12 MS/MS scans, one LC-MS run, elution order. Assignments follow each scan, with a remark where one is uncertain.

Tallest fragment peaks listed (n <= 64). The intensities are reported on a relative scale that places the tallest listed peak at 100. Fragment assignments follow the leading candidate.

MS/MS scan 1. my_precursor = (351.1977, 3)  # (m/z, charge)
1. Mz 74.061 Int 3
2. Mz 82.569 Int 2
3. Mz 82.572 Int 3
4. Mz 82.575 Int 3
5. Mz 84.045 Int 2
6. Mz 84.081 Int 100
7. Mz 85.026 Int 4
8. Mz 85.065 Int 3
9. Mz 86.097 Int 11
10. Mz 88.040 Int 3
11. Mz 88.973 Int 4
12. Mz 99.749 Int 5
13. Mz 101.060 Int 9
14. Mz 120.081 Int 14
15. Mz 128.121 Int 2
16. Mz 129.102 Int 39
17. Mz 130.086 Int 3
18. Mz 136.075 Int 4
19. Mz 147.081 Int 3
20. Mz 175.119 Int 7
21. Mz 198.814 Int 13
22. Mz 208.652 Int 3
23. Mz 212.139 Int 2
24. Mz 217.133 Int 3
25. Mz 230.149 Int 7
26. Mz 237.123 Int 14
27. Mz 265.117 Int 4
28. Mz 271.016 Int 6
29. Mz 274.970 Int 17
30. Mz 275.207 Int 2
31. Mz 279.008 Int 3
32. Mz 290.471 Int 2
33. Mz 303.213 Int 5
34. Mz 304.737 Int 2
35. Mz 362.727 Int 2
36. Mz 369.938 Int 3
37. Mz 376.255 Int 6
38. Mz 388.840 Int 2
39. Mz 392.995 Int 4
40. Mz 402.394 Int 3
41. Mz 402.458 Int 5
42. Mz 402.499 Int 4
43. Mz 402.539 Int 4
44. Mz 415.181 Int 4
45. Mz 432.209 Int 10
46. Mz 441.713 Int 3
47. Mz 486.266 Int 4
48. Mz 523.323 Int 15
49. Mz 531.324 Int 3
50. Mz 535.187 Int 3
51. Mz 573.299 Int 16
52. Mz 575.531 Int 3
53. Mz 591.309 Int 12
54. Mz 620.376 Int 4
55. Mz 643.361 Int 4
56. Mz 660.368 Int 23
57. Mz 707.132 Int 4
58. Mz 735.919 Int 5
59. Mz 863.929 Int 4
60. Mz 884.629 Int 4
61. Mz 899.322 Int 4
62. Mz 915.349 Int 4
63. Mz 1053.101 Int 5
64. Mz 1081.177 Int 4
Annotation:
* 74.06 = y1²⁺
* 84.08 = immonium K-NH3
* 88.04 = immonium D
* 120.08 = immonium F
* 129.10 = y1-H2O
* 130.09 = y1-NH3
* 212.14 = b2-H2O
* 230.15 = b2
* 275.21 = y2
* 376.26 = y3
* 415.18 = b4-NH3
* 432.21 = b4
* 523.32 = y4
* 620.38 = y5
Best candidate: KTSDPFTKK
Probability: 0.90
Other contenders: n/a
Mods: none; Bond coverage: 6 of 8; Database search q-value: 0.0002; Taxon: Schistosoma mansoni

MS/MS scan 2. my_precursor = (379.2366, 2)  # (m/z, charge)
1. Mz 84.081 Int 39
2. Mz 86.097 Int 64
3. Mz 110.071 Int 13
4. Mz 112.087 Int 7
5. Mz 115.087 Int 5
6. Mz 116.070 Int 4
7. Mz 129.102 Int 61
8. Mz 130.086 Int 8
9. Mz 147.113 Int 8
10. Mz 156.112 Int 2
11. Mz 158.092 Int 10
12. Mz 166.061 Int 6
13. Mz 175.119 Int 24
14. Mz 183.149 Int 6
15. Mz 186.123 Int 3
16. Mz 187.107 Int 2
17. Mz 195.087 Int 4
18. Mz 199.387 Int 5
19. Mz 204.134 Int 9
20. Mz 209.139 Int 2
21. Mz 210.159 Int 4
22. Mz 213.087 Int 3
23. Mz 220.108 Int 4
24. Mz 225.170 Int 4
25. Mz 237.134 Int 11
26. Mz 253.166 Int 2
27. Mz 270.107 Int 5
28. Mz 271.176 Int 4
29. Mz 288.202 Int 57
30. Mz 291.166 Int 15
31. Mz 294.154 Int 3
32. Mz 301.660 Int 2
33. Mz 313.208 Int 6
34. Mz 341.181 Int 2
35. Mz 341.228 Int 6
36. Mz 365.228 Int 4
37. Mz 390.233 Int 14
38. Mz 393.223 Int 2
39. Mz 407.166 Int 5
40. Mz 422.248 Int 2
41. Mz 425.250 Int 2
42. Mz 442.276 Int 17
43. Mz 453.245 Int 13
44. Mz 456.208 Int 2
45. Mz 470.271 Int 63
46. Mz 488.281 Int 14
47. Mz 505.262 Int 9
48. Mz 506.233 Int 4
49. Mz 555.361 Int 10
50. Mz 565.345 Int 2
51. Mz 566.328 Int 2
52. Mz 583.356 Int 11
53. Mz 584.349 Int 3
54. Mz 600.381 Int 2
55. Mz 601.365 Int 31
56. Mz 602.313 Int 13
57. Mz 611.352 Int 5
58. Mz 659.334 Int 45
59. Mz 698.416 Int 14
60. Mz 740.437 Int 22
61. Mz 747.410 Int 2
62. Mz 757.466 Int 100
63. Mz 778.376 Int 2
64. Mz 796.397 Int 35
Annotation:
* 84.08 = immonium K-NH3
* 86.10 = immonium L/I
* 112.09 = immonium R-NH3
* 158.09 = y1-NH3
* 175.12 = y1
* 271.18 = y2-NH3
* 288.20 = y2
* 442.28 = a5
* 453.25 = b5-NH3
* 470.27 = b5
* 555.36 = a6
* 565.35 = b6-H2O
* 566.33 = b6-NH3
* 583.36 = b6
* 757.47 = precursor
Best candidate: KLGGNIR
Probability: 0.45
Other contenders: none of these, probability 0.55
Likely co-fragmented peptide: LKVHGPDVSGK (3+, m/z 379.55): y1 147.11, y2 204.13, y3 291.17, y4 390.23, y5 505.26, y6 602.31, y7 659.33, b7 747.41, y8 796.40

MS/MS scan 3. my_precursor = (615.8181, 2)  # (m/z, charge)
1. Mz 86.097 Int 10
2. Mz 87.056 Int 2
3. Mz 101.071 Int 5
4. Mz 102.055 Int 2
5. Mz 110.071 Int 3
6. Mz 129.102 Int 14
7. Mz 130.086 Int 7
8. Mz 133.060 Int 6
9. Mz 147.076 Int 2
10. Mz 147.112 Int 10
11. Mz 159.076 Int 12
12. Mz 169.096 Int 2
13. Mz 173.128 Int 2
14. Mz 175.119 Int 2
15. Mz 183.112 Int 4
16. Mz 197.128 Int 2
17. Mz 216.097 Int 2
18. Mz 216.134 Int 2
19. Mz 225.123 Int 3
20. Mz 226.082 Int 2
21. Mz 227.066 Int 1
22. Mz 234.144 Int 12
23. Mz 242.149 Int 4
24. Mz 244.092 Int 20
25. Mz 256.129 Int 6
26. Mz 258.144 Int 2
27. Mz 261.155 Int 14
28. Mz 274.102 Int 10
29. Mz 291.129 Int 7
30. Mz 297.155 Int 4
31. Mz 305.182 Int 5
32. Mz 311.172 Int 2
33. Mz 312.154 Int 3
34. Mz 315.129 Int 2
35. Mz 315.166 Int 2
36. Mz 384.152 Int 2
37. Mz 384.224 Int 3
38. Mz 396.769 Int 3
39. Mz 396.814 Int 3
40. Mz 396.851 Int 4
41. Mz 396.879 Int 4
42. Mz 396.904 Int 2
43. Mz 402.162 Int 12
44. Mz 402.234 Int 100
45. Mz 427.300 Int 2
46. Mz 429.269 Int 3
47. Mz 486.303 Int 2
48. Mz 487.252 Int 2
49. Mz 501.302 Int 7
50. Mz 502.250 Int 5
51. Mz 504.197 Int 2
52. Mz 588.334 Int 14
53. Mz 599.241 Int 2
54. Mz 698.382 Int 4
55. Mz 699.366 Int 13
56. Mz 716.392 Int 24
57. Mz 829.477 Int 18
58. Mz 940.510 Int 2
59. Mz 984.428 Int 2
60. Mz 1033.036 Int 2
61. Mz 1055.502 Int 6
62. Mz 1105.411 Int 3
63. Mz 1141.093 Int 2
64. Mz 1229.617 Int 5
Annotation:
* 86.10 = immonium L/I
* 101.07 = immonium Q
* 129.10 = y1-H2O
* 130.09 = y1-NH3
* 147.11 = y1
* 159.08 = b2
* 169.10 = int. PA
* 197.13 = int. VP
* 216.10 = int. QS
* 216.13 = y2-H2O
* 234.14 = y2
* 242.15 = int. QI
* 244.09 = int. DQ
* 256.13 = int. PAS
* 274.10 = b3
* 297.16 = int. QSV-H2O
* 305.18 = y3
* 315.13 = int. ADQ
* 315.17 = int. QSV
* 384.15 = b4-H2O
* 384.22 = y4-H2O
* 402.16 = b4
* 402.23 = y4
* 501.30 = y5
* 588.33 = y6
* 698.38 = y7-H2O
* 699.37 = y7-NH3
* 716.39 = y7
* 829.48 = y8
* 940.51 = y9-NH3
Best candidate: SADQIQSVPASK
Probability: 0.99
Other contenders: n/a
Mods: none; Bond coverage: 10 of 11; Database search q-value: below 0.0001; Taxon: Schistosoma mansoni

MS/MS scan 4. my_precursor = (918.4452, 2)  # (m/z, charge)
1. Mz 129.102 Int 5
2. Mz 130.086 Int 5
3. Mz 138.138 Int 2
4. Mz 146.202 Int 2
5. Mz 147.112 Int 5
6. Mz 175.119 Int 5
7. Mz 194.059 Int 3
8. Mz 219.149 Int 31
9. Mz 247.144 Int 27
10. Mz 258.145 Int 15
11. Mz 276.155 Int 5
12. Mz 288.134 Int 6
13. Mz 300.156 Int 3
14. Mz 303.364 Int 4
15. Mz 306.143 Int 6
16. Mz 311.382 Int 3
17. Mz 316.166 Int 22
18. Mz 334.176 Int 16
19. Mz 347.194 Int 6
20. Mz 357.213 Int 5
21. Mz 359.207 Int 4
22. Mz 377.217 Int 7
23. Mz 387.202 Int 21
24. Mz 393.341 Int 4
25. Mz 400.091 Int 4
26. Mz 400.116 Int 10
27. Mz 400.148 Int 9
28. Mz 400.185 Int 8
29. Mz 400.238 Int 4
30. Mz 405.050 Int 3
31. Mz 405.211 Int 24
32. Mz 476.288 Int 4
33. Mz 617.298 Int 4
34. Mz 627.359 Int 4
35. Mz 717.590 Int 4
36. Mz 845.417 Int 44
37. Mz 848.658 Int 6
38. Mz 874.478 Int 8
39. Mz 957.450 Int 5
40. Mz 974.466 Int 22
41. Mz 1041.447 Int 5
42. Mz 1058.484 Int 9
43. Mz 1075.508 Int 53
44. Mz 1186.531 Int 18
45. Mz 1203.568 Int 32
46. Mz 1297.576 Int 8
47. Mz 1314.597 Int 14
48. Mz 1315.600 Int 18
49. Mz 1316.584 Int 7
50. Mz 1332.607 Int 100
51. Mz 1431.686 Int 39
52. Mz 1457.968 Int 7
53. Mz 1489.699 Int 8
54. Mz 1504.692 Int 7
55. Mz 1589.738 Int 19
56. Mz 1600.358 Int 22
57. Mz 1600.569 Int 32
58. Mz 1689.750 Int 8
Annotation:
* 129.10 = y1-H2O
* 130.09 = y1-NH3
* 147.11 = y1
* 219.15 = a2
* 247.14 = b2
* 258.15 = y2-H2O
* 276.16 = y2
* 288.13 = int. FSA-H2O
* 300.16 = int. AVE
* 306.14 = int. FSA
* 316.17 = b3-H2O
* 334.18 = b3
* 347.19 = y3
* 377.22 = a4
* 387.20 = b4-H2O
* 405.21 = b4
* 845.42 = y8
* 957.45 = y9-NH3
* 974.47 = y9
* 1058.48 = y10-NH3
* 1075.51 = y10
* 1186.53 = y11-NH3
* 1203.57 = y11
* 1314.60 = y12-H2O
* 1315.60 = y12-NH3
* 1332.61 = y12
* 1431.69 = y13
* 1489.70 = b14
* 1589.74 = y15
* 1689.75 = b16
Best candidate: VFSAVEQTEGNRGNAEK
Probability: 0.99
Other contenders: n/a
Mods: none; Bond coverage: 11 of 16; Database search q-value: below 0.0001; Taxon: Schistosoma mansoni

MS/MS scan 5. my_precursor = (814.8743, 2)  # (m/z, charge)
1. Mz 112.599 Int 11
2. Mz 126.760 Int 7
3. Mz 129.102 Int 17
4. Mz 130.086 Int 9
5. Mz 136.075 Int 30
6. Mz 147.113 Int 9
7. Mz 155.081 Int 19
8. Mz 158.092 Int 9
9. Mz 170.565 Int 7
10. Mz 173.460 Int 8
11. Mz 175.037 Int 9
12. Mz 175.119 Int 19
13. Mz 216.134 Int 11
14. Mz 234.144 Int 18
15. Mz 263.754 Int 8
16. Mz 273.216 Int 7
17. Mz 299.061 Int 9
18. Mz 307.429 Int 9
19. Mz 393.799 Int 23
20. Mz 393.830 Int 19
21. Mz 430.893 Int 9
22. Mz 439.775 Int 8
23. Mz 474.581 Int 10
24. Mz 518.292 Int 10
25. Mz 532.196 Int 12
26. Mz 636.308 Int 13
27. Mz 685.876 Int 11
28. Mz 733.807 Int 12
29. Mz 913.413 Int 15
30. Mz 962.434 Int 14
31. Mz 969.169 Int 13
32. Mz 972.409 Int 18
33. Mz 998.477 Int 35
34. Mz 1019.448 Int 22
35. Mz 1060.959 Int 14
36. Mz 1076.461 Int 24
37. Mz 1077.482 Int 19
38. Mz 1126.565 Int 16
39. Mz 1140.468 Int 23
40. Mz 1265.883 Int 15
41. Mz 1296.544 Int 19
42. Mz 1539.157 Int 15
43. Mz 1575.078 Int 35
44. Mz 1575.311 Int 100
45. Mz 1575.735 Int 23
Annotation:
* 129.10 = y1-H2O
* 130.09 = y1-NH3
* 136.08 = immonium Y
* 147.11 = y1
* 216.13 = y2-H2O
* 234.14 = y2
* 518.29 = y5
* 532.20 = b4
* 998.48 = y9
Best candidate: YAC(cam)HVTSEYGQVSK
Probability: 0.90
Other contenders: n/a
Mods: carbamidomethylation on C3; Bond coverage: 5 of 13; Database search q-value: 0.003; Taxon: Schistosoma mansoni

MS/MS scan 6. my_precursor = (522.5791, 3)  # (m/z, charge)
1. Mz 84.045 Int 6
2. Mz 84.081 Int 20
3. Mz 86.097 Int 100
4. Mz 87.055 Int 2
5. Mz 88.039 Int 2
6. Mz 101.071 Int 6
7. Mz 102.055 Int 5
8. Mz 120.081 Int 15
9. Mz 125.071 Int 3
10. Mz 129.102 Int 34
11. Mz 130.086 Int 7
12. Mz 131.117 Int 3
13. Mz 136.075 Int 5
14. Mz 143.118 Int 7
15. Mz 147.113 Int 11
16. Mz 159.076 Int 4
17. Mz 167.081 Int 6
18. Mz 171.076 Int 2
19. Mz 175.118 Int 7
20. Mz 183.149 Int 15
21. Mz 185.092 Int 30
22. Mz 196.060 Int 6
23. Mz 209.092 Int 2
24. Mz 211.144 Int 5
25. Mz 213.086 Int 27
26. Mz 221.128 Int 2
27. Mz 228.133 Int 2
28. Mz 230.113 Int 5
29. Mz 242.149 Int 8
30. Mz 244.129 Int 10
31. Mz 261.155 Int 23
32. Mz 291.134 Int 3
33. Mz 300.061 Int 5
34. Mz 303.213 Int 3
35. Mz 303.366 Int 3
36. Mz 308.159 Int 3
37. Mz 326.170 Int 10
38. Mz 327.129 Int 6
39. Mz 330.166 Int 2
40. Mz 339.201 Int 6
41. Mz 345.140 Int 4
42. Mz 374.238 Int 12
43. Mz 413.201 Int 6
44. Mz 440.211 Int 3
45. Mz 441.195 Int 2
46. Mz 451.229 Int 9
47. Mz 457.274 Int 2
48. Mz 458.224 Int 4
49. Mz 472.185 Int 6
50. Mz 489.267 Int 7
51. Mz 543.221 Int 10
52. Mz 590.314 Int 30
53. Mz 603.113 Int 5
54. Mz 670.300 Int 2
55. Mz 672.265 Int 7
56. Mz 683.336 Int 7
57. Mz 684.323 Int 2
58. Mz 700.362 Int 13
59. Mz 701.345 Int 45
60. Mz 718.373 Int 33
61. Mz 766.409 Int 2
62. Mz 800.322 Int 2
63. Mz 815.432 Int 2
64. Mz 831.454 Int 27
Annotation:
* 84.08 = immonium K-NH3
* 86.10 = immonium L/I
* 88.04 = a1
* 120.08 = immonium F
* 129.10 = y1-H2O
* 130.09 = y1-NH3
* 147.11 = y1
* 185.09 = a2
* 213.09 = b2
* 327.13 = b6²⁺
* 766.41 = y6
* 800.32 = b7
Best candidate: DPTSHDFFIDMLK
Probability: 0.85
Other contenders: none of these, probability 0.15
Mods: none; Bond coverage: 4 of 12; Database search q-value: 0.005; Taxon: Schistosoma mansoni
Likely co-fragmented peptide: DPIQTDINK (2+, m/z 522.27): y2 261.16, b3 326.17, y3 374.24, y4 489.27, y5 590.31, b6 670.30, y6 718.37, y7 831.45

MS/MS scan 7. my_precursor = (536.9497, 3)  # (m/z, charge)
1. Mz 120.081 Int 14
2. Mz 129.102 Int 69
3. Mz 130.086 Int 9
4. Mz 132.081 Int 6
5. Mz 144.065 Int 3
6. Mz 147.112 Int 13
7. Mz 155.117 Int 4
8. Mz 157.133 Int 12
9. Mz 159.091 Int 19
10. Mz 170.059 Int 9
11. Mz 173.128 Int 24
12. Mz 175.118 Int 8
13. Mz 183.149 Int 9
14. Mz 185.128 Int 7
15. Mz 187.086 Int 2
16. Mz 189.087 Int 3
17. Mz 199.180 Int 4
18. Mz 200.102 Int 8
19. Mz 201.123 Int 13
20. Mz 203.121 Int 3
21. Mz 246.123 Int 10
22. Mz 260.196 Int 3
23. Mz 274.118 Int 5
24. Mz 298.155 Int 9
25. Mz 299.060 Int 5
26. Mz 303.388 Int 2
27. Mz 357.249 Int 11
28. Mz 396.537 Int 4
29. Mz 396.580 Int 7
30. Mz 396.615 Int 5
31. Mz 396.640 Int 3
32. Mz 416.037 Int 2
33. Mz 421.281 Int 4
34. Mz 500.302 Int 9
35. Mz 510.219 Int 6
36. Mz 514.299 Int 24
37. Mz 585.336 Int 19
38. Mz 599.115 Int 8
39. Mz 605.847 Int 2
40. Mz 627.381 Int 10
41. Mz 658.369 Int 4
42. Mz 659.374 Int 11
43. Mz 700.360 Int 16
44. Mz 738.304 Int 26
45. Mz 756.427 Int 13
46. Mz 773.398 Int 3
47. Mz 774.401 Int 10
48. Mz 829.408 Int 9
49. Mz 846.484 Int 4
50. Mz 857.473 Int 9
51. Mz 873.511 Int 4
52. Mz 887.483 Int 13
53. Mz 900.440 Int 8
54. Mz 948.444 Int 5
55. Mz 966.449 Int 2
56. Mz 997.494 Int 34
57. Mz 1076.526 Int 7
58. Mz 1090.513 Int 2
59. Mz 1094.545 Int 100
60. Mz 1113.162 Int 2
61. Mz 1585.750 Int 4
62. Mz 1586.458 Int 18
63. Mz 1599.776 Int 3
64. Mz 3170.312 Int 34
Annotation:
* 129.10 = y1-H2O
* 130.09 = y1-NH3
* 147.11 = y1
* 159.09 = immonium W
* 173.13 = a2
* 201.12 = b2
* 260.20 = y2
* 357.25 = y3
* 510.22 = int. PPAED
* 585.34 = y6
* 700.36 = y7
* 829.41 = y8
* 900.44 = y9
* 997.49 = y10
* 1076.53 = y11-H2O
* 1094.55 = y11
Best candidate: LSWKPPAEDGGNPIK
Probability: 0.99
Other contenders: n/a
Mods: none; Bond coverage: 10 of 14; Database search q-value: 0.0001

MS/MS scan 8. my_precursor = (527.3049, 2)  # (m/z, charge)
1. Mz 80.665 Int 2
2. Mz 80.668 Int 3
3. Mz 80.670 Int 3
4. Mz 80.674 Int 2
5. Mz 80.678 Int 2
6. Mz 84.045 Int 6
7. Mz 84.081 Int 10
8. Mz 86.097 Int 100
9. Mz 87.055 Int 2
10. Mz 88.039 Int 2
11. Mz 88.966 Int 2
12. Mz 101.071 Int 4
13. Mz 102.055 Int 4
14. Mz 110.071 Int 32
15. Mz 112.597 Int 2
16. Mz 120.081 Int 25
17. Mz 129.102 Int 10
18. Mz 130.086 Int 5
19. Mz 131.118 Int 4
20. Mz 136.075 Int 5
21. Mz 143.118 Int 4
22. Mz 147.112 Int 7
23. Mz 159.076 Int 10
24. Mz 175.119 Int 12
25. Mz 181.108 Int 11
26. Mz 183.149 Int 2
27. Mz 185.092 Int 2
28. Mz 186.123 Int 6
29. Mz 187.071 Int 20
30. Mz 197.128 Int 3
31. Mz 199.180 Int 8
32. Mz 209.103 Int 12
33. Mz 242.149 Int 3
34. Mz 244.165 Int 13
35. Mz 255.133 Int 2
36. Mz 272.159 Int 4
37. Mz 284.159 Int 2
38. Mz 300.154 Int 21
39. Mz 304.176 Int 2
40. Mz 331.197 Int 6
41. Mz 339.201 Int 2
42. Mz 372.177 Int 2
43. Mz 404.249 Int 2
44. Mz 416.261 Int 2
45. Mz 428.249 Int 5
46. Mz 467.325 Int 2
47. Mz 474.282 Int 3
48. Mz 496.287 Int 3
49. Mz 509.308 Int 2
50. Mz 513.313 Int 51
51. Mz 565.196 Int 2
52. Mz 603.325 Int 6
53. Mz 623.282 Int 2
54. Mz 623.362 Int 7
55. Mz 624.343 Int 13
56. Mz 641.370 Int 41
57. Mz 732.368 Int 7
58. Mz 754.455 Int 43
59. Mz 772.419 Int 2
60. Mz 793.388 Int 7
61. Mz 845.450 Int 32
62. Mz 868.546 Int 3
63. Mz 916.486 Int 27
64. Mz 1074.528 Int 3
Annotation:
* 84.05 = immonium Q-NH3
* 86.10 = immonium L/I
* 88.04 = a1
* 101.07 = immonium Q
* 159.08 = a2
* 175.12 = y1
* 187.07 = b2
* 242.15 = int. IQ
* 272.16 = a3
* 300.15 = b3
* 339.20 = int. IQP
* 416.26 = y3
* 496.29 = y4-NH3
* 513.31 = y4
* 624.34 = y5-NH3
* 641.37 = y5
* 754.46 = y6
Best candidate: DALIQPLQR
Probability: 0.99
Other contenders: n/a
Mods: none; Bond coverage: 6 of 8; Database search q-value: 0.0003; Taxon: Schistosoma mansoni

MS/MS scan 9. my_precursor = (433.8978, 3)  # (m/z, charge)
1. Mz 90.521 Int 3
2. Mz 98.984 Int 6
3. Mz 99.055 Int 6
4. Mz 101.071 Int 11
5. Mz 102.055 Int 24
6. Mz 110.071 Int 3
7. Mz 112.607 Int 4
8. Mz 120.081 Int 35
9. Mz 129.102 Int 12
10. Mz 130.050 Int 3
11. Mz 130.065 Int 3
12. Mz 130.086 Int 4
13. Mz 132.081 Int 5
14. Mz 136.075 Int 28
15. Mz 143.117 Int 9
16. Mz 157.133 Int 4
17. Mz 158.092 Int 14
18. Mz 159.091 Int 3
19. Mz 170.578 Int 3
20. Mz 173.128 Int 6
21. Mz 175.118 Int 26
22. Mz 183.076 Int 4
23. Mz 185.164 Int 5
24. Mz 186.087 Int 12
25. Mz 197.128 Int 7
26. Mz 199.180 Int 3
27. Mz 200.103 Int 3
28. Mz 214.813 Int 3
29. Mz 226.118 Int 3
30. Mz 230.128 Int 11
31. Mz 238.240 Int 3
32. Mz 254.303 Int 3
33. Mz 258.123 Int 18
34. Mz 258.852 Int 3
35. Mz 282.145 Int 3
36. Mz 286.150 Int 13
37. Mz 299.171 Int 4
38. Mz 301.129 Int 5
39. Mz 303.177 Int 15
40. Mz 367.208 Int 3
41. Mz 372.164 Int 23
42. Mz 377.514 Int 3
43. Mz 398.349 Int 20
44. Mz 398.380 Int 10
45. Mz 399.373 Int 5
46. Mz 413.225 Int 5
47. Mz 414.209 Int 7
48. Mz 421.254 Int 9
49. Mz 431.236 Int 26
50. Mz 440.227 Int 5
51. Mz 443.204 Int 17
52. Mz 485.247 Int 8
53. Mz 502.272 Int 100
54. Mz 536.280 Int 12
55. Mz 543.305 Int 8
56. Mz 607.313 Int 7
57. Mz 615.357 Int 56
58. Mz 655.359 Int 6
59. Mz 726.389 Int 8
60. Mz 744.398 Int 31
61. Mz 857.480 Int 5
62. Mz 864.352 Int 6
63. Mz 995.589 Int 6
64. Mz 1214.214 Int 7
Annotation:
* 101.07 = immonium Q
* 102.06 = immonium E
* 158.09 = y1-NH3
* 159.09 = immonium W
* 175.12 = y1
* 186.09 = int. NA
* 200.10 = int. AQ
* 230.13 = a2
* 258.12 = b2
* 286.15 = y2-NH3
* 299.17 = int. NAL
* 301.13 = int. WN
* 303.18 = y2
* 372.16 = b3
* 413.23 = y3-H2O
* 414.21 = y3-NH3
* 431.24 = y3
* 443.20 = b4
* 485.25 = y4-NH3
* 502.27 = y4
* 615.36 = y5
* 726.39 = y6-H2O
* 744.40 = y6
* 857.48 = y7
Best candidate: AWNALEIAQQR
Probability: 0.99
Other contenders: n/a
Mods: none; Bond coverage: 9 of 10; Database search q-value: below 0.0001; Taxon: Schistosoma mansoni

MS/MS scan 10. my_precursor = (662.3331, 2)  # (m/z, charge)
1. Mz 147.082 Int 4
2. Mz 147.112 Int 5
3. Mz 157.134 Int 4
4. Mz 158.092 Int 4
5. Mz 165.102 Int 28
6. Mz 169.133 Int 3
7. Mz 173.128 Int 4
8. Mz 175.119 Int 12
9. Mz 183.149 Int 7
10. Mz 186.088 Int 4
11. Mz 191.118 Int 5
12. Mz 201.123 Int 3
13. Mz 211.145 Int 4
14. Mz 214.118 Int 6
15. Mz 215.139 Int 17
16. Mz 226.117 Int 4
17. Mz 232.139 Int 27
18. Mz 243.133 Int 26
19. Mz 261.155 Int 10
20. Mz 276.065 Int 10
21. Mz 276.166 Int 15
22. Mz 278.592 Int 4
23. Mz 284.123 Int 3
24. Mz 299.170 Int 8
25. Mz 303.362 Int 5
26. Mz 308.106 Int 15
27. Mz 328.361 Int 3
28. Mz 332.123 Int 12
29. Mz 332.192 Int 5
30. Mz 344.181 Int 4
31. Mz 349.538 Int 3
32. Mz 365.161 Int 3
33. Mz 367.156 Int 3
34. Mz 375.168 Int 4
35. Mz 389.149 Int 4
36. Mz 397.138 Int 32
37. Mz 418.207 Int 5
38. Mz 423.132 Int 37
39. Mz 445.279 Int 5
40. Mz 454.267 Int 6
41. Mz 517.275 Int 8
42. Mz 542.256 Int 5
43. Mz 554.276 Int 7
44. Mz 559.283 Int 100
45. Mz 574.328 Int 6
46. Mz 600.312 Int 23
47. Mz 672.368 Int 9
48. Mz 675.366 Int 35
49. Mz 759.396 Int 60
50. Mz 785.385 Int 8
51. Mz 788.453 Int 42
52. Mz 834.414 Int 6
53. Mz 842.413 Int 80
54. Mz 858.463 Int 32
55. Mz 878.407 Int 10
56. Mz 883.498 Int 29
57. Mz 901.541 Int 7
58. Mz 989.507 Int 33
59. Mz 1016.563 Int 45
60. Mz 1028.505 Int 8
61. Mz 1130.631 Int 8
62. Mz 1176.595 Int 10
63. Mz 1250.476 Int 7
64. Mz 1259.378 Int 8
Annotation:
* 147.11 = y1
* 261.16 = y2
* 299.17 = int. LAN
* 308.11 = b2
* 332.19 = y3
* 344.18 = int. ITE
* 389.15 = int. C(cam)DI
* 423.13 = b3
* 445.28 = y4
* 574.33 = y5
* 675.37 = y6
* 788.45 = y7
* 901.54 = y8
* 1016.56 = y9
* 1176.60 = y10
Best candidate: FC(cam)DIITELANK
Probability: 0.99
Other contenders: n/a
Mods: carbamidomethylation on C2; Bond coverage: 10 of 10; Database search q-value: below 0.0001; Taxon: Schistosoma mansoni
Likely co-fragmented peptide: IEMSPPPGSVMVSLPGETR (3+, m/z 662.00): y1 175.12, b2 243.13, y2 276.17, y5 559.28, y6 672.37, y7 759.40, y8 858.46, y9 989.51

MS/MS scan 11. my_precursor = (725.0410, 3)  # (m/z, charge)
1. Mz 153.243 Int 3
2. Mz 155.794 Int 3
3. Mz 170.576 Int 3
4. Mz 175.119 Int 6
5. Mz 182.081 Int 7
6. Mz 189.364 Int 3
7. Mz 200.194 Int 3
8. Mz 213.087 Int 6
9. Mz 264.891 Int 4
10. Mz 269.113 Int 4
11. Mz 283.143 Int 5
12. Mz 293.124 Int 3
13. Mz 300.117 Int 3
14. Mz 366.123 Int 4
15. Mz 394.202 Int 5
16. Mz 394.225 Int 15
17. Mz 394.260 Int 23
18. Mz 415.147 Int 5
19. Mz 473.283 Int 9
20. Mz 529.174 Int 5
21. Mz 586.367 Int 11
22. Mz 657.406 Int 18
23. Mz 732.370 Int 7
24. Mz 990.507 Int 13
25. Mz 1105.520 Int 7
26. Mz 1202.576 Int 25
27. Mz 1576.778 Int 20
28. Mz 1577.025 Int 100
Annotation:
* 175.12 = y1
* 300.12 = int. PDS
* 415.15 = int. PDSD
* 473.28 = y4
* 586.37 = y5
* 657.41 = y6
* 990.51 = y9
* 1105.52 = y10
* 1202.58 = y11
Best candidate: AATLLDSTVVPDSDMALALNR
Probability: 0.90
Other contenders: n/a
Mods: none; Bond coverage: 7 of 20; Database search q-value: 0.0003

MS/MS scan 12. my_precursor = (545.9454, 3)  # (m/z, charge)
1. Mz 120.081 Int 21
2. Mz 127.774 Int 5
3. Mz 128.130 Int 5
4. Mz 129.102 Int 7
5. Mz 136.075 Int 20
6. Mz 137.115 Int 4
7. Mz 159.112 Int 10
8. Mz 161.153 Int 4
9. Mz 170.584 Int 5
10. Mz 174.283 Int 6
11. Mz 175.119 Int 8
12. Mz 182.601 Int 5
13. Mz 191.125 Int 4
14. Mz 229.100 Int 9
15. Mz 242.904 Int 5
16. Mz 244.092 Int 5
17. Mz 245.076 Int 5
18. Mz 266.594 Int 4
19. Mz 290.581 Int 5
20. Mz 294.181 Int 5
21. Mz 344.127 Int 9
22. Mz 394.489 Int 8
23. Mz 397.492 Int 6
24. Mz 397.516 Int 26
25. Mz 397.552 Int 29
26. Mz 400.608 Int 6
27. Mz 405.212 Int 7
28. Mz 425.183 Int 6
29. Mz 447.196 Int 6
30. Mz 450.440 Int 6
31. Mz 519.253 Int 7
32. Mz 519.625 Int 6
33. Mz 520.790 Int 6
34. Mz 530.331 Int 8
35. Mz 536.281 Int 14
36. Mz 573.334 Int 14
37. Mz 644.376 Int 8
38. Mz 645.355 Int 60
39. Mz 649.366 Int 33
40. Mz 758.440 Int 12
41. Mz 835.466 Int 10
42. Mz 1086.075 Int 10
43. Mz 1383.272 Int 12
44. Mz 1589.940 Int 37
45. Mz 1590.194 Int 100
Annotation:
* 136.08 = immonium Y
* 175.12 = y1
* 244.09 = b2
* 530.33 = y4
* 645.36 = y5
* 758.44 = y6
Best candidate: DQQTLEYIDEILR
Probability: 0.90
Other contenders: n/a
Mods: none; Bond coverage: 5 of 12; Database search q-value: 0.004; Taxon: Schistosoma mansoni

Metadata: Source organism: Schistosoma mansoni. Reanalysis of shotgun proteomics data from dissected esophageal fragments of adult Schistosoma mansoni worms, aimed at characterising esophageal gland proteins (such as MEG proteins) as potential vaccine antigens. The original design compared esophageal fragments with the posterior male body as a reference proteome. Conditions of this sample: material: esophageal fragment of adult worm; time: adult, 45 days after mouse infection. Cleaved with trypsin. Acquisition instrument: Q Exactive HF.